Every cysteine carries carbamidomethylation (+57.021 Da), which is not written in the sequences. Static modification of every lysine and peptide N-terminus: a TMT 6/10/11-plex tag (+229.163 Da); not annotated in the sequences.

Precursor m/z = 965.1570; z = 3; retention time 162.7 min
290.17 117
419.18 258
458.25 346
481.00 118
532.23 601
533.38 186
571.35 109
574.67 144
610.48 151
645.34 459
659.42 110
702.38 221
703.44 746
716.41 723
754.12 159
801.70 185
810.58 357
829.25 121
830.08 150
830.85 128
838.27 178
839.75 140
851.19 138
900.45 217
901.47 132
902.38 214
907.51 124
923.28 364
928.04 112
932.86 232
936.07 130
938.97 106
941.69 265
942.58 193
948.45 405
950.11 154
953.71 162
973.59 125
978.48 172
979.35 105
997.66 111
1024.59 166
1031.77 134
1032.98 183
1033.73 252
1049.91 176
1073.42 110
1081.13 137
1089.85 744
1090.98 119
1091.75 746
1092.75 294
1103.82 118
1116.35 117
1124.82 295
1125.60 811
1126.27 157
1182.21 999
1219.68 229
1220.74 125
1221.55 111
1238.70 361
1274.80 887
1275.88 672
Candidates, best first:
1. LM[+15.9949]ATNTTLGADN[+0.9840]GIGDAMALAILEDR [0.90]
Modifications: oxidation on M2 and deamidation on N12
Calculated monoisotopic mass: 2892.4412 Da
Intensity explained: 43%
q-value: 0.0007
Source protein: Aminoacyl-histidine dipeptidase (PAPYR_4967, A0ABQ8UIW2)
Location: 113-138
Precursor neutral mass: 2892.449 Da
Order not shown by the fragments: L1-T7, G9-A10, D11-G13, G15-M18, D25-R26
Ions assigned: 290.17 -> y2 | 419.18 -> y3 | 532.23 -> y4 | 645.34 -> y5 | 716.41 -> y6 | 754.12 -> b13^2 | 810.58 -> b14^2 | 830.08 -> b15-H2O^2 | 900.45 -> y8 | 901.47 -> y8 13C | 978.48 -> b7 | 979.35 -> b7 13C | 997.66 -> b18^2 | 1032.98 -> b19^2 | 1089.85 -> b20^2 | 1091.75 -> b8 | 1092.75 -> b8 13C | 1219.68 -> b10 | 1220.74 -> b10 13C | 1274.80 -> y12 | 1275.88 -> y12 13C

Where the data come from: organism=Paratrimastix pyriformis. Sample conditions: material: cells; tmt channels: differential centrifugation subcellular fractions (LOPIT). The sample was digested using trypsin. The instrument in this experiment was Orbitrap Fusion; ions were fragmented by CID. MS2 resolution: low (0.5 m/z tolerance).